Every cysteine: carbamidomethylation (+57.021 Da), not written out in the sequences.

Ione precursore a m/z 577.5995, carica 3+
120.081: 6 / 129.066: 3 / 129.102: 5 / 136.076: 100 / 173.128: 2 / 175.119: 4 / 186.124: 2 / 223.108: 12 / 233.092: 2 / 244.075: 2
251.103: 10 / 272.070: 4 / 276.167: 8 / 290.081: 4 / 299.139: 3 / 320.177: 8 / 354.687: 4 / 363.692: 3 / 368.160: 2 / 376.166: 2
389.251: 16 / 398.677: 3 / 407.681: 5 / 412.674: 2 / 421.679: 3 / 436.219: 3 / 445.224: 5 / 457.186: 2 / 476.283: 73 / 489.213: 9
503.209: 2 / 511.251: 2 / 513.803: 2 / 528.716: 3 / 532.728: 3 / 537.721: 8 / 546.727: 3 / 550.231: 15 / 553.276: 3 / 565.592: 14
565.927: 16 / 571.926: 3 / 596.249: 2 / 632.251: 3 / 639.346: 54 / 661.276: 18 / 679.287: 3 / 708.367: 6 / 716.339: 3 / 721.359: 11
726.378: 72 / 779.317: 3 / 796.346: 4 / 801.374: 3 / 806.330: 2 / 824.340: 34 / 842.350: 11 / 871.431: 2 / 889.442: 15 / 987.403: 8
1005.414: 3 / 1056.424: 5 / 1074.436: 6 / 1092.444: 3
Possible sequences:
1. ECGKGFYYSYSLTR: 99%
Backbone bonds with an ion: 10 of 13 | Measured neutral mass: 1729.777 Da | Order taken from the database: G3-F6
Assignments: imm. F = 120.081; imm. Y = 136.076; y1 = 175.119; y3-H2O++ = 186.124; internal-YS-CO = 223.108; internal-YS-H2O = 233.092; internal-YS = 251.103; b2-H2O = 272.070; y2 = 276.167; b2 = 290.081; y5++ = 320.177; y6-H2O++ = 354.687; y6++ = 363.692; internal-GFY = 368.160; y3 = 389.251; b7-H2O++ = 412.674; b7++ = 421.679; y7-H2O++ = 436.219; y7++ = 445.224; b4-H2O = 457.186; y4 = 476.283; b8++ = 503.209; b9-H2O++ = 537.721; b9++ = 546.727; p-NH3+++ = 571.926; y5 = 639.346; b6-H2O = 661.276; b6 = 679.287; y6-H2O = 708.367; y12++ = 721.359; y6 = 726.378; y13++ = 801.374; b7-H2O = 824.340; b7 = 842.350; y7-H2O = 871.431; y7 = 889.442; b8-H2O = 987.403; b8 = 1005.414; b9-H2O = 1074.436; b9 = 1092.444

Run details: Experimental condition: run type: standard. Fragmentation used: HCD. The peptides are synthetic standards.